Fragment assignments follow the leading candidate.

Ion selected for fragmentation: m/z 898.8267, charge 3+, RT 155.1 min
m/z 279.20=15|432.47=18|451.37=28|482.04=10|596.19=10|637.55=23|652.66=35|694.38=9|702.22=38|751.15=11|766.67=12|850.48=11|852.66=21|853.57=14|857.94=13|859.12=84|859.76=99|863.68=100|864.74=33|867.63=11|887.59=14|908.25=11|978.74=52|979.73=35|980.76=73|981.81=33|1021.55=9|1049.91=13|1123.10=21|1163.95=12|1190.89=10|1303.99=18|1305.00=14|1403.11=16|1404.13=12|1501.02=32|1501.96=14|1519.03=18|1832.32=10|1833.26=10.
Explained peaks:
| m/z | ion |
|---|---|
| 451.37 | y1 +K[TMTpro] |
| 637.55 | y2 +W |
| 863.68 | y4 +PE |
| 432.47 | y4++ |
| 978.74 | y5 +D |
| 1163.95 | y7 +NA |
| 857.94 | y12++ |
| 867.63 | b5 |
| 980.76 | b6 +L |
| 1190.89 | b8 +PL |
| 596.19 | b8++ |
| 1303.99 | b9 +L |
| 652.66 | b9++ |
| 1403.11 | b10 +V |
| 702.22 | b10++ |
| 859.12 | b13++ +ENA |
| 1832.32 | b14 +D |
| 1049.91 | y6 or a7 |
| 864.74 | y4 M+1 |
| 979.73 | y5 M+1 |
| 981.81 | b6 M+1 |
| 1305.00 | b9 M+1 |
| 1404.13 | b10 M+1 |
| 1833.26 | b14 M+1 |
Peptide: [TMTpro]-AFQDTLPLLVENADPEWK[TMTpro]
Confidence: firm, 99%
PTMs: a TMTpro tag on the N-terminus and a TMTpro tag on K18
Molecular formula: C112[13C]14H194N24[15N]4O36
Theoretical neutral mass: 2693.4562 Da
Share of listed intensity explained: 69%
Cleavages seen: 10 of 17
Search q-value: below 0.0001
Measured neutral mass: 2693.458 Da

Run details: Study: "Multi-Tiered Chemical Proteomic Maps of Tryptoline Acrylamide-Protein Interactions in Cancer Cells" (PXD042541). Sample source (organism): Homo sapiens. Experimental condition: strain: Ramos; material: cells. Digestion protease: trypsin. Fragmentation = CID. MS2 resolution: low (0.5 m/z tolerance).